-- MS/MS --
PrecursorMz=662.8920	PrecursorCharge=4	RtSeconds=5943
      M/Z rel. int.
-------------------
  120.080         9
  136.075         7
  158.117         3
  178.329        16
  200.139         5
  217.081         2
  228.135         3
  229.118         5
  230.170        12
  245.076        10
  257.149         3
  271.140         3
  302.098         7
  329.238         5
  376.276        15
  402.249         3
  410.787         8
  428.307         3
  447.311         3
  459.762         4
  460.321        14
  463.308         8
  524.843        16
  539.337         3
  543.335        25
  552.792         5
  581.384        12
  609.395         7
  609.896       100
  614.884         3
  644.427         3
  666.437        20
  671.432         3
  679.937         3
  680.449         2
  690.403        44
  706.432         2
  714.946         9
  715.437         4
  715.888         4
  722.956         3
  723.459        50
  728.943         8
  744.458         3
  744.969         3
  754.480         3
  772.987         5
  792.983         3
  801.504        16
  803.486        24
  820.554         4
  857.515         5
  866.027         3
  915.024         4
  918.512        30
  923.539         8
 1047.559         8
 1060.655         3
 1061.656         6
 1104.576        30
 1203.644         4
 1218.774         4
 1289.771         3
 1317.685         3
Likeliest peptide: [TMT6plex]-VVDFIDEGVNIGLEVK[TMT6plex]SK[TMT6plex]
Confidence: 0.99
Chemical formula: C112[13C]12H205N24[15N]3O35 | Calculated monoisotopic mass: 2647.5405 Da | Explained intensity: 83% | Cleavages seen: 17 of 17 | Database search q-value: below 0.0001 | Protein: Serine hydroxymethyltransferase, mitochondrial (SHMT2, P34897) | Location: 444-461 | Organism: Homo sapiens | Neutral mass: 2647.539 Da | Stretches of unproven order: none
Assigned peaks:
376.276	y1
463.308	y2
410.787	y3^2+
460.321	y4^2+
524.843	y5^2+
581.384	y6^2+
1218.774	y7
609.896	y7^2+
666.437	y8^2+
723.459	y9^2+
772.987	y10^2+
801.504	y11^2+
866.027	y12^2+
923.539	y13^2+
329.238	b1
428.307	b2
543.335	b3
690.403	b4
803.486	b5
918.512	b6
1047.559	b7
1104.576	b8
1203.644	b9
1317.685	b10
714.946	y9-17^2+
792.983	y11-17^2+
857.515	y12-17^2+
915.024	y13-17^2+
200.139	internal-NI-28
217.081	internal-DE-28
228.135	internal-NI
229.118	internal-ID
245.076	internal-DE
271.140	internal-GVN
302.098	internal-DEG
120.080	imm(F)
230.170	tag ion

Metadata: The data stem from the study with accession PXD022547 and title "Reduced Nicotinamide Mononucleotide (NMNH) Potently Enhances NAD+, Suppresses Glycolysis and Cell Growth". Sample from Homo sapiens. Conditions of this sample: material: cultured cells. Protein cleavage by trypsin. The instrument was Orbitrap Fusion Lumos, and the fragmentation method was HCD.